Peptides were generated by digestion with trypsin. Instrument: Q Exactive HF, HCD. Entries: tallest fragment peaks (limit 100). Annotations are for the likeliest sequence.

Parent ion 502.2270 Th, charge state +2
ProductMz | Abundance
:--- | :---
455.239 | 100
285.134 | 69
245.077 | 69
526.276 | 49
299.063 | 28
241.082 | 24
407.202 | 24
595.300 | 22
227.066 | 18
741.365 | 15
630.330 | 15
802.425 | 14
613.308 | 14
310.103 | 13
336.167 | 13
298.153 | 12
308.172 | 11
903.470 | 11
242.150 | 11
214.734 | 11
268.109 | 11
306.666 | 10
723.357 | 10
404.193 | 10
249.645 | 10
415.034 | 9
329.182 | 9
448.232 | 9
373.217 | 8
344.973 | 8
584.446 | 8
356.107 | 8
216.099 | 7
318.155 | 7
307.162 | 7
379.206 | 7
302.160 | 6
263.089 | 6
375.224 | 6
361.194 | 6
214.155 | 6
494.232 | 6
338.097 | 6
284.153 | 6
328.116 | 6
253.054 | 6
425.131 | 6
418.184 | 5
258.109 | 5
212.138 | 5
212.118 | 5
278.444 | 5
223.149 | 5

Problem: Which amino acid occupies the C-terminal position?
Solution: Aspartate [D].

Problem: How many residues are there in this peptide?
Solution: It contains 8 residues.

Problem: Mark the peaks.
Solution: 455.239: b3; 285.134: b2; 245.077: y2-H2O; 526.276: b4; 595.300: b5-H2O; 741.365: b6; 613.308: b5; 298.153: b5-H2O++; 308.172: internal HK[Acetyl]; 242.150: internal K[Acetyl]A; 723.357: b6-H2O; 329.182: internal K[Acetyl]AS; 216.099: internal SQ; 379.206: internal HK[Acetyl]A; 263.089: y2; 214.155: internal K[Acetyl]A-CO; 258.109: internal QE

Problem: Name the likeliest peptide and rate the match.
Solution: FHK[Acetyl]ASQED [95%]